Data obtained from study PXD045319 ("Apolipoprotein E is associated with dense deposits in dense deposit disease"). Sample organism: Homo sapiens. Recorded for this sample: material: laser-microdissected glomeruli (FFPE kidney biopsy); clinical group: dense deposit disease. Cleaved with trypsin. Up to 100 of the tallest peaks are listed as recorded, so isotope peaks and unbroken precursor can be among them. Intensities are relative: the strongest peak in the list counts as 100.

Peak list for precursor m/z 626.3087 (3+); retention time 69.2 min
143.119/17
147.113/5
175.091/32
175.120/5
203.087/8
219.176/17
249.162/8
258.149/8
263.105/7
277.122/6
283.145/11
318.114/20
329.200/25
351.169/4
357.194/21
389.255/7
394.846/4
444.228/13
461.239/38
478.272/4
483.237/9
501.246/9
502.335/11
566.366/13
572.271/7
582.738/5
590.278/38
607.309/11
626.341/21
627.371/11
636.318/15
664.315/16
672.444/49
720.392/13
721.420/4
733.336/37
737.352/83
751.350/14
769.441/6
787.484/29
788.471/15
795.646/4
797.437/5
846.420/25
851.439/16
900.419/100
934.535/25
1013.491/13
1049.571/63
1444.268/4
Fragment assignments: 147.113 (y1 +K), 461.239 (y4 +GQE), 590.278 (y5 +E), 737.352 (y6 +F), 900.419 (y7 +Y), 1013.491 (y8 +L), 607.309 (y10^2+ +SL), 357.194 (b2 +(cam)-LW), 444.228 (b3 +S), 501.246 (b4 +G), 664.315 (b5 +Y), 751.350 (b6 +S), 258.149 (y2-H2O), 572.271 (y5-H2O), 483.237 (b4-H2O), 733.336 (b6-H2O), 846.420 (b7-H2O), 143.119 (a1), 329.200 (a2), 636.318 (a5), 277.122 (int FE)
Hits:
- (cam)-LWSGYSLLYFEGQEK	likely, 75%